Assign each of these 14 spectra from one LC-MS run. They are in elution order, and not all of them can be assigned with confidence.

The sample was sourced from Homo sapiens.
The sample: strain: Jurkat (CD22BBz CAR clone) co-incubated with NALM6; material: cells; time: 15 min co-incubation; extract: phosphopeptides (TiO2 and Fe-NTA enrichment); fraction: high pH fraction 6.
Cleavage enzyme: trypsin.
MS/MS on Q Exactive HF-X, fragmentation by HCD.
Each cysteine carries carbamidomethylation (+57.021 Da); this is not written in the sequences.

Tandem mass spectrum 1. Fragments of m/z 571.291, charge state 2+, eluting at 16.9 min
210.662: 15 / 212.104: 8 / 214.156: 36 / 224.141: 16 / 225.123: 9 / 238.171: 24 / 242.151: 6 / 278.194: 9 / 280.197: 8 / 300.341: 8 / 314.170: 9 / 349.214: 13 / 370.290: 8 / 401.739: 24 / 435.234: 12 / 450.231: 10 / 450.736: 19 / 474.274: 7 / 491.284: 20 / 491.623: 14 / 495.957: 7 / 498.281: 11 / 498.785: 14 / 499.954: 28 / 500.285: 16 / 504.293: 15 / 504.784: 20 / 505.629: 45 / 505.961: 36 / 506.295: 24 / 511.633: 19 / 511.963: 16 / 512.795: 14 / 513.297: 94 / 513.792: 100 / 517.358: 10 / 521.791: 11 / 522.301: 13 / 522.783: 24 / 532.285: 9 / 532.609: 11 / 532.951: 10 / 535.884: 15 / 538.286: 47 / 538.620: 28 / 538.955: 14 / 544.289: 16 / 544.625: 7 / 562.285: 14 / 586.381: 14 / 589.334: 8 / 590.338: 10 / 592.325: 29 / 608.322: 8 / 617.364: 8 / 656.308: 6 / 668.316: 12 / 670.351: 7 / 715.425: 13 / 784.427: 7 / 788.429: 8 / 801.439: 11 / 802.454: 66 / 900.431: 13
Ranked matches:
* QLSES[+79.9663]FK[+4.0251]SK[+4.0251]: 90%
* QLS[+79.9663]ESFK[+4.0251]SK[+4.0251]: 10%
Localization is not certain.
Peak labels for the leading candidate: 802.454 (y7-H3PO4) | 214.156 (a2) | 238.171 (y2) | 224.141 (b2-H2O) | 586.381 (y5-H3PO4) | 562.285 (precursor-H2O++) | 715.425 (y6-H3PO4) | 522.301 (precursor-H3PO4++) | 900.431 (y7) | 517.358 (y4) | 225.123 (b2-NH3) | 370.290 (y3) | 242.151 (b2)

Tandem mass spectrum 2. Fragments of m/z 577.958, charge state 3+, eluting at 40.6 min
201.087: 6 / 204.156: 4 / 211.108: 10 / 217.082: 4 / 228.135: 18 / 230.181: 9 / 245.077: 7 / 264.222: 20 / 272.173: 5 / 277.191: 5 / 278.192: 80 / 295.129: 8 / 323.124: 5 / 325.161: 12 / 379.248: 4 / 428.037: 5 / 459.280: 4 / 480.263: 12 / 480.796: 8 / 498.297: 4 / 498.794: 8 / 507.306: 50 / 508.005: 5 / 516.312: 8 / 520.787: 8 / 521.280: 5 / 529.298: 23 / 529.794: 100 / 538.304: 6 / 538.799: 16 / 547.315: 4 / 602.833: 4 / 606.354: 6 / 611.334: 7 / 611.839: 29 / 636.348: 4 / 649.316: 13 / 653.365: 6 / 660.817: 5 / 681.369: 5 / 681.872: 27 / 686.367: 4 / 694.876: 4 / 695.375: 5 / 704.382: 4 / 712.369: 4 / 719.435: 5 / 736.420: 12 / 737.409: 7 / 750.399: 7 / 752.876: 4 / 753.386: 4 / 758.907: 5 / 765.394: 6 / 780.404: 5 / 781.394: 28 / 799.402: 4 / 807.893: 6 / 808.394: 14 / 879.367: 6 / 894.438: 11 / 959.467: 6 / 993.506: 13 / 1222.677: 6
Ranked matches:
* VQTT[+79.9663]PK[+4.0251]VEEEQDLK[+4.0251]: 95%
Peak labels: 507.306 (y4) | 611.839 (y10++) | 264.222 (y2) | 228.135 (b2) | 808.394 (y13-NH3++) | 993.506 (y8) | 894.438 (y7) | 211.108 (b2-NH3) | 765.394 (y6) | 807.893 (y13-H2O++) | 653.365 (y11-H3PO4++) | 1222.677 (y10) | 602.833 (y10-H2O++) | 752.876 (y12++) | 379.248 (y3) | 636.348 (y5)

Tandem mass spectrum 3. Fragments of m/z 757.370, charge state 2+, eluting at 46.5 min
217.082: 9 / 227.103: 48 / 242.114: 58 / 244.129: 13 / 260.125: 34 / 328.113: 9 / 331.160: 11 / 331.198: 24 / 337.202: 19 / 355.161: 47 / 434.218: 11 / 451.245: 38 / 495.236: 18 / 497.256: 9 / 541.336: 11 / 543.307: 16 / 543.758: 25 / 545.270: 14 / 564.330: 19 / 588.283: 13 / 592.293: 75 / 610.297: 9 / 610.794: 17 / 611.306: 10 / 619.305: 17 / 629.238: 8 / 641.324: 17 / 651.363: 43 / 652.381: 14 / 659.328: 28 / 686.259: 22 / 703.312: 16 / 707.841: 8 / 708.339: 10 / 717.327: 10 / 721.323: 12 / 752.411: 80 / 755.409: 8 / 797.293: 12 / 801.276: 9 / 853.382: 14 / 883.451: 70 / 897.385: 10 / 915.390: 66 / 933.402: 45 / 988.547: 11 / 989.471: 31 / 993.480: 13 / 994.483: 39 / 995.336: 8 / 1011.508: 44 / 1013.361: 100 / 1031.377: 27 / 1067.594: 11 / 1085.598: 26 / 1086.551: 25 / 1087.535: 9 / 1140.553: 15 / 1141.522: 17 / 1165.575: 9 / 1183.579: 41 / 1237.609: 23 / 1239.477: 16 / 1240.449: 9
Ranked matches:
* STAAPPPPSS[+79.9663]PLPSK: 90%
* STAAPPPPS[+79.9663]SPLPSK: 10%
Localization is not certain.
Peak labels for the leading candidate: 592.293 (y11++) | 242.114 (b3-H2O) | 1183.579 (y11) | 260.125 (b3) | 989.471 (y9) | 1085.598 (y11-H3PO4) | 331.198 (y3) | 495.236 (y9++) | 619.305 (y12-NH3++) | 543.307 (y11-H3PO4++) | 244.129 (int. TAA) | 541.336 (y5) | 331.160 (b4) | 988.547 (y10-H3PO4) | 708.339 (y6) | 1165.575 (y11-H2O)

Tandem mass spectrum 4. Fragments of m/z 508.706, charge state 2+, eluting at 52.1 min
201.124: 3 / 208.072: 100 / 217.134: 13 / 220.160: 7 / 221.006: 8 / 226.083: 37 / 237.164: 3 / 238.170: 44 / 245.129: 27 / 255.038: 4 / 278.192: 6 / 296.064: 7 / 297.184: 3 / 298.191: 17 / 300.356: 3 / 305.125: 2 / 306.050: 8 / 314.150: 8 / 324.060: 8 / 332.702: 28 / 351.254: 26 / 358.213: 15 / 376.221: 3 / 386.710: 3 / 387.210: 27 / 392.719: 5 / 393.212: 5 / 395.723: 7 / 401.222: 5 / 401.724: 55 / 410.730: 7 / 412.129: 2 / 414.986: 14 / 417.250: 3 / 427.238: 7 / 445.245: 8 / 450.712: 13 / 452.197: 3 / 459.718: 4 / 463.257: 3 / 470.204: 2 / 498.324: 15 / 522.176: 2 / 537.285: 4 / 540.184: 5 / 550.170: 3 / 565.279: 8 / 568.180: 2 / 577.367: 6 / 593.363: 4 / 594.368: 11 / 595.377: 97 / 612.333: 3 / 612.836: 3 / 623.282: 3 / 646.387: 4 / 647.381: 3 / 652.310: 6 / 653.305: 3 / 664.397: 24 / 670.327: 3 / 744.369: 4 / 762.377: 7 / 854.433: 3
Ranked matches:
* S[+79.9663]SS[+79.9663]PFLSK[+4.0251]: 75%
* SS[+79.9663]S[+79.9663]PFLSK[+4.0251]: 25%
Localization is not certain.
Peak labels for the leading candidate: 595.377 (y5) | 238.170 (y2) | 332.702 (y6-H3PO4++) | 351.254 (y3) | 664.397 (y6-H3PO4) | 298.191 (y5++) | 358.213 (int. PFL) | 498.324 (y4) | 324.060 (b3-H3PO4) | 445.245 (int. PFLS) | 220.160 (y2-H2O) | 762.377 (y6) | 577.367 (y5-H2O) | 255.038 (b2) | 744.369 (y6-H2O) | 459.718 (precursor-H3PO4++) | 376.221 (y7-H3PO4++) | 412.129 (int. S[+79.9663]PF) | 568.180 (b5-H3PO4)

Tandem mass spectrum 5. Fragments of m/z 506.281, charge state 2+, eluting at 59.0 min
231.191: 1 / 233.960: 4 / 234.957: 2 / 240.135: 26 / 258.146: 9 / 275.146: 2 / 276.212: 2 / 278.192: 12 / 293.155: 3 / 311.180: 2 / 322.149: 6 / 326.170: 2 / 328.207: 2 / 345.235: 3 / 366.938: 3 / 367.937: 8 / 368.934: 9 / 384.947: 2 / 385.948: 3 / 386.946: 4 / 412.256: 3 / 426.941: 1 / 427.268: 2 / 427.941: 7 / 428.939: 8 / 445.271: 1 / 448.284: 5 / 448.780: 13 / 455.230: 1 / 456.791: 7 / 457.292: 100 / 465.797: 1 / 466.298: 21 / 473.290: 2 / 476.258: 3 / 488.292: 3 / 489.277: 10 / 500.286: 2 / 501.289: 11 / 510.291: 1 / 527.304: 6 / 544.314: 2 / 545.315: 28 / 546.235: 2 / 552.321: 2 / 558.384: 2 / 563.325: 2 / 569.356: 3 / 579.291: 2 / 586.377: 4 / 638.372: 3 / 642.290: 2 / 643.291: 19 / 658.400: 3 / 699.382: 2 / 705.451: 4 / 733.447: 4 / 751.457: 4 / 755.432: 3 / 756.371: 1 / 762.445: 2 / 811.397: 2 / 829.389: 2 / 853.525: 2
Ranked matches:
* R[+6.0201]IS[+79.9663]QLFR[+6.0201]: 95%
Peak labels: 457.292 (precursor-H3PO4++) | 733.447 (b6-H3PO4) | 751.457 (y6-H3PO4) | 586.377 (b5-H3PO4) | 638.372 (y5-H3PO4) | 569.356 (y4) | 345.235 (b3-H3PO4) | 473.290 (b4-H3PO4) | 311.180 (y2-NH3) | 328.207 (y2) | 552.321 (y4-NH3) | 276.212 (b2)

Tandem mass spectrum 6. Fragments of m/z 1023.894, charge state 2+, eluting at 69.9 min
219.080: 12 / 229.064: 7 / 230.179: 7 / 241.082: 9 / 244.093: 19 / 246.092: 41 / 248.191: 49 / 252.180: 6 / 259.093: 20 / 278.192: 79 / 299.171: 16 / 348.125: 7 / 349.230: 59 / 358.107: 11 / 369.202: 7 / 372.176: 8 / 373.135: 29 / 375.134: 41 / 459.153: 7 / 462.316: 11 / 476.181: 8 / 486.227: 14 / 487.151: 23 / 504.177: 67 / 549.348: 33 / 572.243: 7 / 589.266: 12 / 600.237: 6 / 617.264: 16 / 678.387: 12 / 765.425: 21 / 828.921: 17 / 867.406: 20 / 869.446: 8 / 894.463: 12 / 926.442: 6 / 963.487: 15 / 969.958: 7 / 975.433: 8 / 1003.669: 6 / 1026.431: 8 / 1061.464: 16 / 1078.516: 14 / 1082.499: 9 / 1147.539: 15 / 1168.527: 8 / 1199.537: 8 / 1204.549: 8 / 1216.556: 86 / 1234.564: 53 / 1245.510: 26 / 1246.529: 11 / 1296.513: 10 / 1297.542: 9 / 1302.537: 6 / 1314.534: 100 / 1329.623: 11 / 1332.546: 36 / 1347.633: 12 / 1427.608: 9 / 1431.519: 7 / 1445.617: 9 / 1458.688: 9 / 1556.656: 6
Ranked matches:
* MNEEISS[+79.9663]DS[+79.9663]ESESLAPR[+6.0201]: 95%
Peak labels: 278.192 (y2) | 504.177 (b4) | 349.230 (y3) | 375.134 (b3) | 246.092 (b2) | 1332.546 (y12-H3PO4) | 549.348 (y5) | 373.135 (int. NEE) | 1245.510 (y11-H3PO4) | 487.151 (b4-NH3) | 765.425 (y7) | 259.093 (int. EE) | 244.093 (int. NE) | 617.264 (b5) | 1061.464 (y9) | 963.487 (y9-H3PO4) | 1078.516 (y10-H3PO4) | 678.387 (y6) | 894.463 (y8) | 589.266 (a5) | 462.316 (y4) | 358.107 (b3-NH3) | 1445.617 (y13-H3PO4) | 241.082 (int. EE-H2O) | 476.181 (a4) | 372.176 (int. EEI) | 229.064 (b2-NH3) | 600.237 (b5-NH3)

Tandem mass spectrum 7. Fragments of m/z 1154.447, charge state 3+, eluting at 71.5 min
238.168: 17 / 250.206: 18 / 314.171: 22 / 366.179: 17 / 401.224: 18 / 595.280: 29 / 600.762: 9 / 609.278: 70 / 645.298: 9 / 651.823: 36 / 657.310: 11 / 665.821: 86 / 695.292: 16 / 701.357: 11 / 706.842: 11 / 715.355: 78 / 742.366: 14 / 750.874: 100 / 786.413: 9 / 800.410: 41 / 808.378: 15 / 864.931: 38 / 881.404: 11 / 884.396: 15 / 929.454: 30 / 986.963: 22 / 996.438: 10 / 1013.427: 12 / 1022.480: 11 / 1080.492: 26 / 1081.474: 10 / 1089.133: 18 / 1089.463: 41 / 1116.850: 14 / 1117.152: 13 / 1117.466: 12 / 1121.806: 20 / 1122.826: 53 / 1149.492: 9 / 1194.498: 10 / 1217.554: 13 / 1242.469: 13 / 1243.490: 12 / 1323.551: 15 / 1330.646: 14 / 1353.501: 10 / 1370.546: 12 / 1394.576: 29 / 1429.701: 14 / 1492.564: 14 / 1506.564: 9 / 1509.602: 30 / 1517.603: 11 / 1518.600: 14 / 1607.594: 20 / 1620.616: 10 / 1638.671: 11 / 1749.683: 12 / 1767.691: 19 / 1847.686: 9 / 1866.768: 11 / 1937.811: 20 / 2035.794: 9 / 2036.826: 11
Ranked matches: unknown

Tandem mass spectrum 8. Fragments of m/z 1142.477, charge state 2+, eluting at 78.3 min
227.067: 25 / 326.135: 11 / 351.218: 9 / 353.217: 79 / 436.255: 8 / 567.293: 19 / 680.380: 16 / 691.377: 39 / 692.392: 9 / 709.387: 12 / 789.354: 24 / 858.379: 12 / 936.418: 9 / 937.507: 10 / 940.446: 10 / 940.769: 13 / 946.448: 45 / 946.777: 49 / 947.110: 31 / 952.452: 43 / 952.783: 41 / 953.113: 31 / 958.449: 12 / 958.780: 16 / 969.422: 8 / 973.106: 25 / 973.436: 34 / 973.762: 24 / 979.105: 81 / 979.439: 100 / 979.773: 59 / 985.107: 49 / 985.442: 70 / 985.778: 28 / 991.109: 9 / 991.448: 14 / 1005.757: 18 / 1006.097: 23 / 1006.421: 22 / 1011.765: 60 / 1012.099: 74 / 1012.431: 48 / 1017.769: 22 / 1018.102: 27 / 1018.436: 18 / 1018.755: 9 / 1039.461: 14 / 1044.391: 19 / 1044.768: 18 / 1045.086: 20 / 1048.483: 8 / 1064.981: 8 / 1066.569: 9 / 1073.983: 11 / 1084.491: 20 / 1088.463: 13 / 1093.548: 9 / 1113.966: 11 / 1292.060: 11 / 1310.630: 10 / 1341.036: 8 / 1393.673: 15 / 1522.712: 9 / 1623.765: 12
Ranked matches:
* QSSEMTET[+79.9663]DEESGILSEAEK[+4.0251]: 60%
* QSSEMT[+79.9663]ETDEESGILSEAEK[+4.0251]: 10%
* none of these: 30%
Localization is not certain.
Peak labels for the leading candidate: 567.293 (y5) | 680.380 (y6) | 1393.673 (y13-H3PO4) | 1623.765 (y15-H3PO4) | 1310.630 (y12) | 937.507 (y9) | 1522.712 (y14-H3PO4) | 1066.569 (y10) | 351.218 (y3)

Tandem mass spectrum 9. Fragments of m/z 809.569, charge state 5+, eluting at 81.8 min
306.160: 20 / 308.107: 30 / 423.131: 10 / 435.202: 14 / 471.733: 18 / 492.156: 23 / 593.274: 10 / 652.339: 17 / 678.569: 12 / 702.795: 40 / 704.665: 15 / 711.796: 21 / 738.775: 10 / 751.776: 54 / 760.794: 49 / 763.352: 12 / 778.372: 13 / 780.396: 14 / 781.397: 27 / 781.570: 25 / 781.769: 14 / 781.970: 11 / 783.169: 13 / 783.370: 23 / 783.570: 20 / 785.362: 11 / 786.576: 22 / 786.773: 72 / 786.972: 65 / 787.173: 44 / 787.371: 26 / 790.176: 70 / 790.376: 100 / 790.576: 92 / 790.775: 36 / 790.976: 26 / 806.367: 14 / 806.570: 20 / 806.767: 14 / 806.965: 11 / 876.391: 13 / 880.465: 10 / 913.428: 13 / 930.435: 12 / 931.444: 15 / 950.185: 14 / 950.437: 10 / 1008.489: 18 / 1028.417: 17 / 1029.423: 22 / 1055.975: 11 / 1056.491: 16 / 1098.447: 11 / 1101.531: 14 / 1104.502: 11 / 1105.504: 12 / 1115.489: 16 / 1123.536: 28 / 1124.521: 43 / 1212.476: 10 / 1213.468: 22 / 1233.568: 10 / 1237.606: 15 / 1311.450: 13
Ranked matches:
* K[+4.0251]ELNSNHDGADETS[+79.9663]EK[+4.0251]EQQEAIEHIDEVQNEIDR[+6.0201]: 25%
* K[+4.0251]ELNSNHDGADET[+79.9663]SEK[+4.0251]EQQEAIEHIDEVQNEIDR[+6.0201]: 15%
* none of these: 60%
Localization is not certain.
Peak labels for the leading candidate: 1123.536 (y9) | 471.733 (b8++) | 652.339 (y5) | 780.396 (y6) | 593.274 (b11++)

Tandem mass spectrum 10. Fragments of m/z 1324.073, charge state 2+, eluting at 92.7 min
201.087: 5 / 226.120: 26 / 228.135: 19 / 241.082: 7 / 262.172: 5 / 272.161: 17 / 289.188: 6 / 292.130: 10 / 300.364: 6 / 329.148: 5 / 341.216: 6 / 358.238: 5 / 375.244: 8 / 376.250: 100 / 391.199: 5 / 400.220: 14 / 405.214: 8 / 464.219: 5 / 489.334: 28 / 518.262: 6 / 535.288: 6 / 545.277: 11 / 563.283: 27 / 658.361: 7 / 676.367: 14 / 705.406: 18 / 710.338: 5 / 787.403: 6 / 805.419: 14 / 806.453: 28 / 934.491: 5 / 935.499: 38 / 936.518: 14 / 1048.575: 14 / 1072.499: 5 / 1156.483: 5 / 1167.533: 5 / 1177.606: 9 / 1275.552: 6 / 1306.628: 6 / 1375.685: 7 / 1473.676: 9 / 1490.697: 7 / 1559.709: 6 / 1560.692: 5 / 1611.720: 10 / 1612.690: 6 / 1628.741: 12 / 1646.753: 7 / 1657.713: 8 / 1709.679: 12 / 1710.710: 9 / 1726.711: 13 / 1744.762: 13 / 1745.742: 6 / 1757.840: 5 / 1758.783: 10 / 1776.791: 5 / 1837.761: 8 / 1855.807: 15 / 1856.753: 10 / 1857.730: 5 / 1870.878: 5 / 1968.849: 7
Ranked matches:
* TAVQYIESS[+79.9663]DS[+79.9663]EEIETSELPQK[+4.0251]: 80%
* TAVQYIES[+79.9663]SDS[+79.9663]EEIETSELPQK[+4.0251]: 15%
Localization is not certain.
Peak labels for the leading candidate: 376.250 (y3) | 935.499 (y8) | 806.453 (y7) | 489.334 (y4) | 563.283 (b5) | 226.120 (int. PQ) | 228.135 (int. VQ) | 705.406 (y6) | 272.161 (b3) | 1048.575 (y9) | 805.419 (b7) | 676.367 (b6) | 400.220 (b4) | 1744.762 (y15-H3PO4) | 545.277 (b5-H2O) | 292.130 (int. QY) | 1473.676 (y12) | 405.214 (int. QYI) | 1657.713 (y14-H3PO4) | 658.361 (b6-H2O) | 1375.685 (y12-H3PO4) | 787.403 (b7-H2O) | 535.288 (a5) | 262.172 (y2-NH3) | 358.238 (y3-H2O) | 391.199 (int. VQY)

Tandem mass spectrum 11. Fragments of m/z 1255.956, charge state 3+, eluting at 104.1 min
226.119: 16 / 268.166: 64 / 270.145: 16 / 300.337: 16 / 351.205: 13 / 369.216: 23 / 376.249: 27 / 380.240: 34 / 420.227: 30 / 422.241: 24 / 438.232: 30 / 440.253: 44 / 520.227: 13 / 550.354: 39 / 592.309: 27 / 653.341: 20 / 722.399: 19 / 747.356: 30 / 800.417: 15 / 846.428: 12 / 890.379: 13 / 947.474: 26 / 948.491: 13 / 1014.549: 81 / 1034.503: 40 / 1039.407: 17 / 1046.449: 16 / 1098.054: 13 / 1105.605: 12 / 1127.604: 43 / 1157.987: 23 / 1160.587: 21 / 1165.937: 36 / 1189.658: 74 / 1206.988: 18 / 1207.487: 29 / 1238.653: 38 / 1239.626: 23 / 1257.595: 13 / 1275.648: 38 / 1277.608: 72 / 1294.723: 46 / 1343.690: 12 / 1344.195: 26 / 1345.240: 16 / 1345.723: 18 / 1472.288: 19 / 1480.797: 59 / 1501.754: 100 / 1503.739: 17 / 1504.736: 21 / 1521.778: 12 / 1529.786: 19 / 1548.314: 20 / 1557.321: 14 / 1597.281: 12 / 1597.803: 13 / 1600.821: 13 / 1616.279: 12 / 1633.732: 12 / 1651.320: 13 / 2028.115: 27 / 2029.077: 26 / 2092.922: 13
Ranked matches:
* TAPVAST[+79.9663]PSSTPIPALS[+79.9663]PPTK[+4.0251]VPEPNENVGDAVQTK[+4.0251]: 80%
* none of these: 20%
Peak labels: 1501.754 (y14) | 1014.549 (y19++) | 1189.658 (y23-H3PO4++) | 268.166 (int. APV) | 1480.797 (y29-H3PO4++) | 1294.723 (y25-H3PO4++) | 440.253 (b5) | 550.354 (y5) | 1238.653 (y23++) | 1275.648 (y12) | 380.240 (y3) | 2028.115 (y19) | 1344.195 (y25++ M+1) | 422.241 (b5-H2O) | 369.216 (b4) | 1160.587 (y11-H2O) | 722.399 (y7) | 1529.786 (y29++) | 1345.240 (y26-H3PO4++) | 270.145 (b3) | 1600.821 (y15) | 351.205 (b4-H2O) | 1098.054 (y20++) | 1105.605 (y21-H3PO4++) | 1343.690 (y25++)

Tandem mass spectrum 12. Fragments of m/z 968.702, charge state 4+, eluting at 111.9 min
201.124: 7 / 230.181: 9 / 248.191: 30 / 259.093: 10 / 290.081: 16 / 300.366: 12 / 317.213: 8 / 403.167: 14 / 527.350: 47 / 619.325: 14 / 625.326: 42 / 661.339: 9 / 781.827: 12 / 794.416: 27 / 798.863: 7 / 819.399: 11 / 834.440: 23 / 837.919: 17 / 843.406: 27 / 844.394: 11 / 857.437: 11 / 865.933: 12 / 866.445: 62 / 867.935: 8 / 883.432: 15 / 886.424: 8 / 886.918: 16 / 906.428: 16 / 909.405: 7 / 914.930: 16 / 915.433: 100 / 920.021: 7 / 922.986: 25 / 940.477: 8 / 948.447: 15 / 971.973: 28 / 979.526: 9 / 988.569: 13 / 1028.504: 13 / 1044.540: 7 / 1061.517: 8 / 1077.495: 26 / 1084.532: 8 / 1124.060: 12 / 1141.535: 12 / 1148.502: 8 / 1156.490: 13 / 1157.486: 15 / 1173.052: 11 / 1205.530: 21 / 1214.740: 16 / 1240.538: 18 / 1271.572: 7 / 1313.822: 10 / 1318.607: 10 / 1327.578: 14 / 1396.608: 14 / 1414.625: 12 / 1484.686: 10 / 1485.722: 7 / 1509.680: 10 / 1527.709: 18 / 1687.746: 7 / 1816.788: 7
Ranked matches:
* K[+4.0251]EDLEAEEEYSSLCELLGSPEQR[+6.0201]PGM[+15.9949]QDPLS[+79.9663]PK[+4.0251]: 99%
Peak labels: 915.433 (y16++) | 866.445 (y16-H3PO4++) | 527.350 (y5-H3PO4) | 625.326 (y5) | 248.191 (y2) | 971.973 (y17++) | 794.416 (y14-H3PO4++) | 843.406 (y14++) | 1077.495 (b9) | 922.986 (y17-H3PO4++) | 1240.538 (b10) | 1527.709 (b13) | 837.919 (y15-H3PO4++) | 886.918 (y15++) | 906.428 (y16-H2O++) | 290.081 (int. CE) | 883.432 (y16-CH4SO++) | 948.447 (b8) | 403.167 (int. LCE) | 1327.578 (b11) | 619.325 (b5) | 1396.608 (b12-H2O) | 1028.504 (y18++) | 1414.625 (b12) | 1124.060 (y20-H3PO4++) | 819.399 (b7) | 1173.052 (y20++) | 259.093 (int. EE) | 1509.680 (b13-H2O) | 230.181 (y2-H2O) | 979.526 (y18-H3PO4++) | 1084.532 (y19-NH3++) | 317.213 (y3-H3PO4) | 1816.788 (b15) | 201.124 (int. SL) | 1687.746 (b14)

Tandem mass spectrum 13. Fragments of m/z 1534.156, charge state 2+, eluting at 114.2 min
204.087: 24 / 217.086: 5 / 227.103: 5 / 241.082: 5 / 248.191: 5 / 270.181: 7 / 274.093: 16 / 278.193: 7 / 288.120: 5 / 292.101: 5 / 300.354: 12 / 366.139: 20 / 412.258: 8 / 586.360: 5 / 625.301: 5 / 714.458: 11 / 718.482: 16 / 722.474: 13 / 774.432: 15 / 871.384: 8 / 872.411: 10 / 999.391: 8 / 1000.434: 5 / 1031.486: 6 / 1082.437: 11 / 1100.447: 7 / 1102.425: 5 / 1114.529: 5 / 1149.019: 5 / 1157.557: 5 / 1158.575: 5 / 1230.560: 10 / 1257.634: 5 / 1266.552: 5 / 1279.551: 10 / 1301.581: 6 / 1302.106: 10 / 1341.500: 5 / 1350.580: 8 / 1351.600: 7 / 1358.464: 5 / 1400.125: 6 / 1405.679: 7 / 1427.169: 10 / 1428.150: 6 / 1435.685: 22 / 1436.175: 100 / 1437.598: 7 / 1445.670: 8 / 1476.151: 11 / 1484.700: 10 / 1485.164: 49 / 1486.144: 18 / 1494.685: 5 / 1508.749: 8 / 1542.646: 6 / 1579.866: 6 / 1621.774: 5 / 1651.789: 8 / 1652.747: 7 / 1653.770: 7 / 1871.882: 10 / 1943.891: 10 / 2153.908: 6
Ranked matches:
* GLVAAYS[+79.9663]GDS[+79.9663]DNEEELVER[+6.0201]LESEEEK[+4.0251]: 50%
* GLVAAY[+79.9663]SGDS[+79.9663]DNEEELVER[+6.0201]LESEEEK[+4.0251]: 30%
* GLVAAY[+79.9663]S[+79.9663]GDSDNEEELVER[+6.0201]LESEEEK[+4.0251]: 10%
Localization is not certain.
Peak labels for the leading candidate: 1485.164 (precursor-H3PO4++) | 1871.882 (y15) | 1279.551 (y21-H3PO4++) | 1350.580 (y23-H3PO4++) | 412.258 (b5) | 270.181 (b3) | 1400.125 (y24-H3PO4++) | 2153.908 (y17) | 625.301 (y5) | 1257.634 (y10) | 1158.575 (y9) | 1114.529 (y19-H3PO4++) | 1341.500 (b13-H3PO4)

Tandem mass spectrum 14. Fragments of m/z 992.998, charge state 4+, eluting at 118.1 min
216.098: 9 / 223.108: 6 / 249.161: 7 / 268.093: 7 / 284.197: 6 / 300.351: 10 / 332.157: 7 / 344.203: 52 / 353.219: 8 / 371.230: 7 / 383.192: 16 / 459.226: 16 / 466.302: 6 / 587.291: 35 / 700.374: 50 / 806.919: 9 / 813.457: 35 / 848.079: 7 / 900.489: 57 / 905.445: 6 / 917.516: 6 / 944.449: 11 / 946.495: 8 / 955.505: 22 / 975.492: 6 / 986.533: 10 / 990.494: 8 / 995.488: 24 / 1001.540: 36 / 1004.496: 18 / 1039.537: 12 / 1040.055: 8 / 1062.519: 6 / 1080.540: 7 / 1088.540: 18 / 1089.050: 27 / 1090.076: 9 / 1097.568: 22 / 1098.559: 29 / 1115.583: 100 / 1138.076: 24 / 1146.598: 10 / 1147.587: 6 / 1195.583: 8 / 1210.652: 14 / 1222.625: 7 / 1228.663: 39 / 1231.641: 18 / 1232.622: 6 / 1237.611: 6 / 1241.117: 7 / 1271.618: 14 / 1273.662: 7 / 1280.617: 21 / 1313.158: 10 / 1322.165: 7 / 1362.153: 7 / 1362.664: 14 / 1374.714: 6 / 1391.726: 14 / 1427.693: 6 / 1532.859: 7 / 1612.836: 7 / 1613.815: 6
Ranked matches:
* GILSLPHQAS[+79.9663]PVS[+79.9663]R[+6.0201]TPSLPAVDTSYINTSLIQDYR[+6.0201]: 45%
* GILSLPHQAS[+79.9663]PVSR[+6.0201]T[+79.9663]PSLPAVDTSYINTSLIQDYR[+6.0201]: 45%
* GILSLPHQAS[+79.9663]PVSR[+6.0201]TPS[+79.9663]LPAVDTSYINTSLIQDYR[+6.0201]: 5%
Localization is not certain.
Peak labels for the leading candidate: 1115.583 (y9) | 900.489 (y7) | 344.203 (y2) | 700.374 (y5) | 1228.663 (y10) | 1001.540 (y8) | 587.291 (y4) | 813.457 (y6) | 1098.559 (y9-NH3) | 1089.050 (b20++ M+1) | 995.488 (b18-H2O++) | 1138.076 (b21++) | 1097.568 (y9-H2O) | 955.505 (b18-H3PO4++) | 1088.540 (b20++) | 1004.496 (b18++) | 383.192 (int. PAVD) | 459.226 (y3) | 1391.726 (y11) | 1362.664 (b25-H2O++ M+1) | 1210.652 (y10-H2O) | 1039.537 (b20-H3PO4++) | 1146.598 (b22-H3PO4++) | 986.533 (b10-H3PO4) | 806.919 (b15-H3PO4++) | 216.098 (int. NT) | 1195.583 (b22++) | 353.219 (b4-H2O) | 1612.836 (b15-H3PO4) | 1322.165 (b25-H3PO4++) | 371.230 (b4) | 1362.153 (b25-H2O++) | 1237.611 (b23-NH3++) | 917.516 (b9) | 1374.714 (y11-NH3) | 284.197 (b3) | 466.302 (b5-H2O) | 1427.693 (b26++)